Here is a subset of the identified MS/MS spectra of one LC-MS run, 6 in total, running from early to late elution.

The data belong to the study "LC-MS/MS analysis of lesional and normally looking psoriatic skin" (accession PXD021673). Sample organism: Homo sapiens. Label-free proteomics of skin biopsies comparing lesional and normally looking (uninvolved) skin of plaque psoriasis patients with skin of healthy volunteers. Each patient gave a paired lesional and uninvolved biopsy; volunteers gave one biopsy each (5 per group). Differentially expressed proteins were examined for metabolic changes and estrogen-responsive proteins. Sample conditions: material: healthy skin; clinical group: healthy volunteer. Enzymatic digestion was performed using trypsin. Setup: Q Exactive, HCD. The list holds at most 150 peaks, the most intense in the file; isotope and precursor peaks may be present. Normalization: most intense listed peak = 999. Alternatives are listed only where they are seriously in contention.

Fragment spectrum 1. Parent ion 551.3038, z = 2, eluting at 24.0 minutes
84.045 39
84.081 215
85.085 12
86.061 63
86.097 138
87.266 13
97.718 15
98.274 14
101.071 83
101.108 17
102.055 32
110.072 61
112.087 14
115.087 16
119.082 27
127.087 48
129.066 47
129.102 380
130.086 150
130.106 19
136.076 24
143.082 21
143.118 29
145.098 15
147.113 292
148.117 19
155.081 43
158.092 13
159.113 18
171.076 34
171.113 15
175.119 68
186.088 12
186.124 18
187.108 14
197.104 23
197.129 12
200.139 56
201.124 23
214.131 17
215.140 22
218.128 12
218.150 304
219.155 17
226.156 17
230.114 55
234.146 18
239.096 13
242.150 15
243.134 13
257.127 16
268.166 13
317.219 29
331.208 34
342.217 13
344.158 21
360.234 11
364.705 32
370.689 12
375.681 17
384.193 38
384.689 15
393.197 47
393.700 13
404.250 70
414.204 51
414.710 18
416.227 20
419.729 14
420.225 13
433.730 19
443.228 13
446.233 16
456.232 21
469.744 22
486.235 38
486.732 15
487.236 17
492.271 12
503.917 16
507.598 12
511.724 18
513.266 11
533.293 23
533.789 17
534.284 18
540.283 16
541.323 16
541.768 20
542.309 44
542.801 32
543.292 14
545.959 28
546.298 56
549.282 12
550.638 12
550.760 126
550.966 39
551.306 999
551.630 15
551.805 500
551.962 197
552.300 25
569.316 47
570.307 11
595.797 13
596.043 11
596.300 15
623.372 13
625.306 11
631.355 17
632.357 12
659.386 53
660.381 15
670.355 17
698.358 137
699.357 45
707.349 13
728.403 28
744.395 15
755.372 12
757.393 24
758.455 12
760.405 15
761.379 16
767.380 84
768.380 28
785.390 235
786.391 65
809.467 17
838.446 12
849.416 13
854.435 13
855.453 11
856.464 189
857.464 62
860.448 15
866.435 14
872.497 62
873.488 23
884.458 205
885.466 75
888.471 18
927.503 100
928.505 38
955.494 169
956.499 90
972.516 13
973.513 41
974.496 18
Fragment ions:
- 147.113: y1
- 218.150: y2
- 317.219: y3
- 404.250: y4
- 533.293: y5
- 888.471: y8
- 214.131: b2
- 456.232: b4
- 569.316: b5
- 698.358: b6
- 785.390: b7
- 393.197: b7(2+)
- 884.458: b8
- 955.494: b9
- 129.102: y1-H2O
- 130.086: y1-NH3
- 200.139: y2-H2O
- 201.124: y2-NH3
- 197.104: b2-NH3
- 767.380: b7-H2O
- 384.193: b7-H2O(2+)
- 384.689: b7-NH3(2+)
- 433.730: b8-H2O(2+)
- 541.323: a5
- 757.393: a7
- 856.464: a8
- 927.503: a9
- 551.306: precursor(2+)
- 143.118: int. VA-CO
- 159.113: int. SV-CO
- 171.113: int. VA
- 187.108: int. SV
- 215.140: int. LE-CO
- 243.134: int. LE
- 84.045: imm(E-H2O)
- 84.081: imm(K-NH3)
- 86.097: imm(L/I)
- 101.071: imm(Q)
- 101.108: imm(K)
- 102.055: imm(E)
- 112.087: imm(R-NH3)
- 85.085: imm(K-NH3) isotope
- 130.106: y1-H2O isotope
- 148.117: y1 isotope
- 219.155: y2 isotope
- 393.700: b7(2+) isotope
- 551.805: precursor(2+) isotope
- 699.357: b6 isotope
- 768.380: b7-H2O isotope
- 786.391: b7 isotope
- 857.464: a8 isotope
- 885.466: b8 isotope
- 928.505: a9 isotope
- 956.499: b9 isotope
Candidate: GRQNLESVAK, 99%
Elemental formula: C45H80N16O16 | Calculated monoisotopic mass: 1100.5938 Da | Intensity explained: 69% | Source protein: Sciellin (SCEL, O95171)

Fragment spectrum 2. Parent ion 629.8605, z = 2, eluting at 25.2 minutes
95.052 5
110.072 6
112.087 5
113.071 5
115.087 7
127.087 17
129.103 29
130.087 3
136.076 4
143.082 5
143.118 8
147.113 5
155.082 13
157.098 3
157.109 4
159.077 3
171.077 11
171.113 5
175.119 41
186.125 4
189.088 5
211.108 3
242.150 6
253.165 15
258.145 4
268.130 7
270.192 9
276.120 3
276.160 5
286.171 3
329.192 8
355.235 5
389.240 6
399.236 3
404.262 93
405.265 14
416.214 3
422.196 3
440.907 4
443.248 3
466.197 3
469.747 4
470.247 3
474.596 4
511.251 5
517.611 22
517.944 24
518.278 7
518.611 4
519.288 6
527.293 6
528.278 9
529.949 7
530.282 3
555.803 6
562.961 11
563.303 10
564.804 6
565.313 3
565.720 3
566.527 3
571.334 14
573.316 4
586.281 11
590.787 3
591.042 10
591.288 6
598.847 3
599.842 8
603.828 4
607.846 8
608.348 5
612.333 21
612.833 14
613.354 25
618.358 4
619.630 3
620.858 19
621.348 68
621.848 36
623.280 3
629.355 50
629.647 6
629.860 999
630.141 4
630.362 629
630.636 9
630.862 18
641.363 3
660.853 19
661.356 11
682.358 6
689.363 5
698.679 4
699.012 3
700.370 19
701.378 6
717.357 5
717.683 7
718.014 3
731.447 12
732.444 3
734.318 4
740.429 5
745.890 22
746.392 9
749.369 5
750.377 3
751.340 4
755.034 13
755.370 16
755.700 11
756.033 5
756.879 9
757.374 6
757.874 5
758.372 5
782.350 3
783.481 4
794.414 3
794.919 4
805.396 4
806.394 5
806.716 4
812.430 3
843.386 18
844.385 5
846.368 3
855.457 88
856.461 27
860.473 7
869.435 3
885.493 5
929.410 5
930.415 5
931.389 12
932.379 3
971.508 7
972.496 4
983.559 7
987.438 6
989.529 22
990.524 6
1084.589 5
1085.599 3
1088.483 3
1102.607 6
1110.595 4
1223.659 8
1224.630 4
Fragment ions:
- 175.119: y1
- 404.262: y3
- 519.288: y4
- 618.358: y5
- 731.447: y6
- 989.529: y8
- 573.316: y9(2+)
- 270.192: b2
- 399.236: b3
- 528.278: b4
- 641.363: b5
- 740.429: b6
- 855.457: b7
- 983.559: b8
- 1084.589: b9
- 157.109: y1-H2O
- 971.508: y8-H2O
- 972.496: y8-NH3
- 564.804: y9-NH3(2+)
- 253.165: b2-NH3
- 511.251: b4-NH3
- 620.858: precursor-H2O(2+)
- 621.348: precursor-NH3(2+)
- 629.860: precursor(2+)
- 112.087: imm(R-NH3)
- 405.265: y3 isotope
- 621.848: precursor-NH3(2+) isotope
- 630.362: precursor(2+) isotope
- 630.862: precursor(2+) 2nd isotope
- 732.444: y6 isotope
- 856.461: b7 isotope
- 990.524: y8 isotope
- 1085.599: b9 isotope
Candidate: LREEIVDKTR, 99%
Elemental formula: C53H95N17O18 | Calculated monoisotopic mass: 1257.7041 Da | Intensity explained: 72% | Source protein: Periplakin (PPL, O60437)

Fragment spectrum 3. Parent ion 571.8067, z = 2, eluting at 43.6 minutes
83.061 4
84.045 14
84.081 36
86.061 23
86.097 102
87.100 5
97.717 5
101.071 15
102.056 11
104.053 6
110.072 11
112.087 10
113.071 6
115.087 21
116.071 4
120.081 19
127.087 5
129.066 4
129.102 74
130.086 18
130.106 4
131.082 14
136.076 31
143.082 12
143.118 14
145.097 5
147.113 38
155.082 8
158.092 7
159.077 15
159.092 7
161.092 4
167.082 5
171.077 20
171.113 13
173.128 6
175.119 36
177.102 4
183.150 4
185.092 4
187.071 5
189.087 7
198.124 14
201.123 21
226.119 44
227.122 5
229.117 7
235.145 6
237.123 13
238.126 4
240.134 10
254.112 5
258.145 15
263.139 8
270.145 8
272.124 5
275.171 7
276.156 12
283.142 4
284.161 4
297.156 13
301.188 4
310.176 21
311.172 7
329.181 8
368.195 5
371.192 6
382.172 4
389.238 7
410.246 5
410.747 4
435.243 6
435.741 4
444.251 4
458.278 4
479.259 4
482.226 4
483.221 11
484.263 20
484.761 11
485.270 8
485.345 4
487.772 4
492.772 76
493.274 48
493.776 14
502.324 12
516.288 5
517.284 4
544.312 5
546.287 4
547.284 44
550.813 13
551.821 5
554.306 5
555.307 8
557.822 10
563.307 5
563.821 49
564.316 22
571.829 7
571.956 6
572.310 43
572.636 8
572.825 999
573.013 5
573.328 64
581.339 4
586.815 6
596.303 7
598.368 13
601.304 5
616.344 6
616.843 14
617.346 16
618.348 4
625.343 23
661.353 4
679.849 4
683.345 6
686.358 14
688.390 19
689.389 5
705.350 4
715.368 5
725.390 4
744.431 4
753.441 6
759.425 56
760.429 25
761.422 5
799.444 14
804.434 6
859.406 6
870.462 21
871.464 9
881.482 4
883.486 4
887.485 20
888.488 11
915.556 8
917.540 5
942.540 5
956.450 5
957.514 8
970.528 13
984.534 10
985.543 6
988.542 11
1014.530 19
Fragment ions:
- 147.113: y1
- 276.156: y2
- 389.238: y3
- 502.324: y4
- 617.346: y5
- 688.390: y6
- 759.425: y7
- 887.485: y8
- 984.534: y9
- 492.772: y9(2+)
- 159.077: b2
- 129.102: y1-H2O
- 130.086: y1-NH3
- 258.145: y2-H2O
- 870.462: y8-NH3
- 435.243: y8-H2O(2+)
- 484.263: y9-NH3(2+)
- 131.082: a2
- 297.156: int. PQA
- 368.195: int. PQAA
- 371.192: int. AADL
- 483.221: int. PQAAD
- 596.303: int. PQAADL
- 84.045: imm(E-H2O)
- 84.081: imm(K-NH3)
- 86.097: imm(L/I)
- 101.071: imm(Q)
- 102.056: imm(E)
- 87.100: imm(L/I) isotope
- 130.106: y1-H2O isotope
- 435.741: y8-H2O(2+) isotope
- 484.761: y9-NH3(2+) isotope
- 493.274: y9(2+) isotope
- 493.776: y9(2+) 2nd isotope
- 618.348: y5 isotope
- 689.389: y6 isotope
- 760.429: y7 isotope
- 871.464: y8-NH3 isotope
- 888.488: y8 isotope
- 985.543: y9 isotope
Candidate: ASPQAADLLEK, 99%
Elemental formula: C49H83N13O18 | Calculated monoisotopic mass: 1141.5979 Da | Intensity explained: 28% | Source protein: Mitogen-activated protein kinase 13 (MAPK13, O15264)

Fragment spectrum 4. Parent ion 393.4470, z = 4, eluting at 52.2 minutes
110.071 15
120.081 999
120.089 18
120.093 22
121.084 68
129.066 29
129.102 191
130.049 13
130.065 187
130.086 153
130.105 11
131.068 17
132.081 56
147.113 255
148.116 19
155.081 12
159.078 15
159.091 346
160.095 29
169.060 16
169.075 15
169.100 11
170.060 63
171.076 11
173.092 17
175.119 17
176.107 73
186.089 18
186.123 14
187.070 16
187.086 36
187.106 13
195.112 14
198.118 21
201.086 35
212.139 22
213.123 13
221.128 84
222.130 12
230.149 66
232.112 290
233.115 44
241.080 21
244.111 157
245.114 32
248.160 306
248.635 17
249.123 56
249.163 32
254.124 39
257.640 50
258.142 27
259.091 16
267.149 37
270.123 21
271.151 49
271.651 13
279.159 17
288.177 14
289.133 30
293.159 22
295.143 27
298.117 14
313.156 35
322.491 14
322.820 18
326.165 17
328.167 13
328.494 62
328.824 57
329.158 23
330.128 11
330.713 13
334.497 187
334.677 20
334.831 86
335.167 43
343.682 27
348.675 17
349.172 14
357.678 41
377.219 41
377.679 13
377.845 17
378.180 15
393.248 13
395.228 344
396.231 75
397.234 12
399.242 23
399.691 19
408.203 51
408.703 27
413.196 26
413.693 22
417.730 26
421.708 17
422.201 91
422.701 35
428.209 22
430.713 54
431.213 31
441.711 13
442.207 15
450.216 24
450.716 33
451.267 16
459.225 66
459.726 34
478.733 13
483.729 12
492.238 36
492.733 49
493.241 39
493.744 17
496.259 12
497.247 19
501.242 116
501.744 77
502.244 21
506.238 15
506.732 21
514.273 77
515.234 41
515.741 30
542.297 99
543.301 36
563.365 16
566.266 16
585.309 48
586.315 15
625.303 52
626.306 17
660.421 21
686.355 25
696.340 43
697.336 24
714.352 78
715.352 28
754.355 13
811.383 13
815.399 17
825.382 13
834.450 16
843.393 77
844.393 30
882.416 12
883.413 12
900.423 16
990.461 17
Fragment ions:
- 147.113: y1
- 248.160: y2
- 395.228: y3
- 198.118: y3(2+)
- 542.297: y4
- 271.151: b2
- 399.242: b3
- 514.273: b4
- 257.640: b4(2+)
- 585.309: b5
- 293.159: b5(2+)
- 714.352: b6
- 357.678: b6(2+)
- 843.393: b7
- 422.201: b7(2+)
- 129.102: y1-H2O
- 130.086: y1-NH3
- 230.149: y2-H2O
- 377.219: y3-H2O
- 254.124: b2-NH3
- 496.259: b4-H2O
- 497.247: b4-NH3
- 248.635: b4-H2O(2+)
- 249.123: b4-NH3(2+)
- 696.340: b6-H2O
- 348.675: b6-H2O(2+)
- 825.382: b7-H2O
- 413.196: b7-H2O(2+)
- 506.238: b8-H2O(2+)
- 506.732: b8-NH3(2+)
- 686.355: a6
- 815.399: a7
- 159.078: int. DA-CO
- 173.092: int. AE-CO
- 187.070: int. DA
- 201.086: int. AE
- 241.080: int. EE-H2O
- 259.091: int. EE
- 267.149: int. FF-CO
- 295.143: int. FF
- 330.128: int. AEE
- 120.081: imm(F)
- 159.091: imm(W)
- 121.084: imm(F) isotope
- 148.116: y1 isotope
- 160.095: imm(W) isotope
- 249.163: y2 isotope
- 258.142: b4(2+) isotope
- 396.231: y3 isotope
- 397.234: y3 2nd isotope
- 413.693: b7-H2O(2+) isotope
- 422.701: b7(2+) isotope
- 543.301: y4 isotope
- 586.315: b5 isotope
- 715.352: b6 isotope
- 844.393: b7 isotope
Candidate: NRKDAEEWFFTK, 99%
Elemental formula: C72H103N19O21 | Calculated monoisotopic mass: 1569.7576 Da | Intensity explained: 57% | Source protein: Keratin, type I cytoskeletal 14 (KRT14, P02533)

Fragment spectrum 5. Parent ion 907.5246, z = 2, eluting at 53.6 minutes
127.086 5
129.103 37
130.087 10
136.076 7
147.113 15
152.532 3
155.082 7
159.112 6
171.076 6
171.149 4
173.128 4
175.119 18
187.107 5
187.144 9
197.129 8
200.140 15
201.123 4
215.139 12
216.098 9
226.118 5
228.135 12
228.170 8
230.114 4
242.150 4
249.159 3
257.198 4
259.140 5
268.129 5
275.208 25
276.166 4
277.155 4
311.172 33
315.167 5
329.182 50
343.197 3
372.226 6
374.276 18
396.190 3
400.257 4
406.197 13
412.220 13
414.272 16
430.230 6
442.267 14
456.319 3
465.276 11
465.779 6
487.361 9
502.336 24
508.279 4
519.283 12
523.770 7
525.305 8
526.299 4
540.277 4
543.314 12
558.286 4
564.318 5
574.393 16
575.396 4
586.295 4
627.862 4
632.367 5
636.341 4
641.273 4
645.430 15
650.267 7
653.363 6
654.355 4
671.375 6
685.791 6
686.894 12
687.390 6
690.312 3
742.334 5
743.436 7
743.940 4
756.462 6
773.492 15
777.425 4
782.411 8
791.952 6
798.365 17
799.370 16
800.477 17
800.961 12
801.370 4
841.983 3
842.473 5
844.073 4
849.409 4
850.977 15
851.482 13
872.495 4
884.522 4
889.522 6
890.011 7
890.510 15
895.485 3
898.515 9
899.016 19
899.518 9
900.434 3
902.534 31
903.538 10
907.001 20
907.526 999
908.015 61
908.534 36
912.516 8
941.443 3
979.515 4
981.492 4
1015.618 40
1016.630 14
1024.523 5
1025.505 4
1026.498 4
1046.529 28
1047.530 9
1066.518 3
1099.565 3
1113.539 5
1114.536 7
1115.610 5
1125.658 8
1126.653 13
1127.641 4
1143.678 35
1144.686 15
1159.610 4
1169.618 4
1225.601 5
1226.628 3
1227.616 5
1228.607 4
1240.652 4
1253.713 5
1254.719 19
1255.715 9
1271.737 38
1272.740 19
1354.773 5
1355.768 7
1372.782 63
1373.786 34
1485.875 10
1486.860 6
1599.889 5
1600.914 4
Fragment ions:
- 147.113: y1
- 275.208: y2
- 374.276: y3
- 487.361: y4
- 574.393: y5
- 645.430: y6
- 773.492: y7
- 902.534: y8
- 1015.618: y9
- 1143.678: y10
- 1271.737: y11
- 1372.782: y12
- 686.894: y12(2+)
- 1485.875: y13
- 743.436: y13(2+)
- 850.977: y15(2+)
- 215.139: b2
- 329.182: b3
- 442.267: b4
- 543.314: b5
- 671.375: b6
- 912.516: b8
- 1169.618: b10
- 1240.652: b11
- 129.103: y1-H2O
- 130.087: y1-NH3
- 257.198: y2-H2O
- 756.462: y7-NH3
- 884.522: y8-H2O
- 1125.658: y10-H2O
- 1126.653: y10-NH3
- 1253.713: y11-H2O
- 1254.719: y11-NH3
- 627.862: y11-NH3(2+)
- 1354.773: y12-H2O
- 1355.768: y12-NH3
- 791.952: y14-NH3(2+)
- 841.983: y15-H2O(2+)
- 842.473: y15-NH3(2+)
- 197.129: b2-H2O
- 311.172: b3-H2O
- 525.305: b5-H2O
- 653.363: b6-H2O
- 782.411: b7-NH3
- 895.485: b8-NH3
- 1024.523: b9-NH3
- 187.144: a2
- 414.272: a4
- 898.515: precursor-H2O(2+)
- 899.016: precursor-NH3(2+)
- 907.526: precursor(2+)
- 173.128: int. SI-CO
- 200.140: int. NL-CO
- 201.123: int. SI
- 216.098: int. TN
- 228.135: int. NL
- 228.170: int. VK
- 230.114: int. TQ
- 242.150: int. QL
- 343.197: int. LTQ
- 430.230: int. TNLT
- 575.396: y5 isotope
- 687.390: y12(2+) isotope
- 743.940: y13(2+) isotope
- 851.482: y15(2+) isotope
- 899.518: precursor-NH3(2+) isotope
- 903.538: y8 isotope
- 1016.630: y9 isotope
- 1144.686: y10 isotope
- 1255.715: y11-NH3 isotope
- 1272.740: y11 isotope
- 1373.786: y12 isotope
Candidate: ITNLTQQLEQASIVKK, 99%
Elemental formula: C79H140N22O26 | Calculated monoisotopic mass: 1813.0309 Da | Intensity explained: 76% | Source protein: Desmoplakin (DSP, P15924)

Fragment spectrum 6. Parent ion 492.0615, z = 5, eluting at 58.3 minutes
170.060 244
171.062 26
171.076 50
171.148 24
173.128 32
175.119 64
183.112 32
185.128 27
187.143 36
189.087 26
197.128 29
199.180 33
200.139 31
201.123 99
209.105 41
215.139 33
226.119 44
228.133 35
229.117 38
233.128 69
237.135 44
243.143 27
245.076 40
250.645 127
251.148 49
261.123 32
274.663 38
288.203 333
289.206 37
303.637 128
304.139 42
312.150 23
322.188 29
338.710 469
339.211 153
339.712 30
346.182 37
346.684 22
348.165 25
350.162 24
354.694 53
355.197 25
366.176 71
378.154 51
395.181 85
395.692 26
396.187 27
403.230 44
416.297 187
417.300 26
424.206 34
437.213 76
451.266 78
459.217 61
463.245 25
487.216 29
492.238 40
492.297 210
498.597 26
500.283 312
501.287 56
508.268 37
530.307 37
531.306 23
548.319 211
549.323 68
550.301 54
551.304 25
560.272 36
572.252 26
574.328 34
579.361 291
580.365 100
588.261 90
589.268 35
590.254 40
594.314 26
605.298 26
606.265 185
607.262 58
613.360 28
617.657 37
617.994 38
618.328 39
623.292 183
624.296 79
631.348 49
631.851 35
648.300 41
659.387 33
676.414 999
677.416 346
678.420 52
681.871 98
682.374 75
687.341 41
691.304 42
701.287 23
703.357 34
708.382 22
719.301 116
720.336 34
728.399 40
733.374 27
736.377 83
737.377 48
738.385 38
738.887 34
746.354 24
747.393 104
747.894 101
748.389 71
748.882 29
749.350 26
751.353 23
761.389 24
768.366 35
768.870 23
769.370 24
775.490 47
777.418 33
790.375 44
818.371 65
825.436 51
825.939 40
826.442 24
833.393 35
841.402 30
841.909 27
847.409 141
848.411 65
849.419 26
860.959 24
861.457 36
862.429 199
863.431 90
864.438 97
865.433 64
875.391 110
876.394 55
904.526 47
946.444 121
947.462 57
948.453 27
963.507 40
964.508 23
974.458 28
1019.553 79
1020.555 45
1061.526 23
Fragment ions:
- 416.297: y3
- 579.361: y4
- 676.414: y5
- 338.710: y5(2+)
- 904.526: y7
- 1019.553: y8
- 574.328: y9(2+)
- 631.348: y10(2+)
- 681.871: y11(2+)
- 747.393: y12(2+)
- 498.597: y12(3+)
- 825.436: y14(2+)
- 860.959: y15(2+)
- 395.181: b3
- 508.268: b4
- 623.292: b5
- 312.150: b5(2+)
- 736.377: b6
- 864.438: b8
- 963.507: b9
- 841.402: b15(2+)
- 200.139: y3-NH3(2+)
- 659.387: y5-NH3
- 189.087: b3-H2O(2+)
- 768.366: b14-NH3(2+)
- 708.382: a6
- 228.133: int. AGV
- 322.188: int. AHL
- 366.176: int. HLD
- 437.213: int. AHLD
- 459.217: int. TNKD
- 487.216: int. NKDE
- 530.307: int. PYLR
- 339.211: y5(2+) isotope
- 339.712: y5(2+) 2nd isotope
- 396.187: b3 isotope
- 417.300: y3 isotope
- 531.306: int. PYLR isotope
- 580.365: y4 isotope
- 624.296: b5 isotope
- 631.851: y10(2+) isotope
- 677.416: y5 isotope
- 678.420: y5 2nd isotope
- 682.374: y11(2+) isotope
- 737.377: b6 isotope
- 738.385: b6 2nd isotope
- 747.894: y12(2+) isotope
- 748.389: y12(2+) 2nd isotope
- 768.870: b14-NH3(2+) isotope
- 769.370: b14-NH3(2+) 2nd isotope
- 825.939: y14(2+) isotope
- 826.442: y14(2+) 2nd isotope
- 841.909: b15(2+) isotope
- 861.457: y15(2+) isotope
- 865.433: b8 isotope
- 964.508: b9 isotope
- 1020.555: y8 isotope
Candidate: WAHLDIAGVMTNKDEVPYLRK, 99%
Elemental formula: C111H174N30O31S | Calculated monoisotopic mass: 2455.2682 Da | Intensity explained: 47% | Source protein: Cytosol aminopeptidase (LAP3, P28838)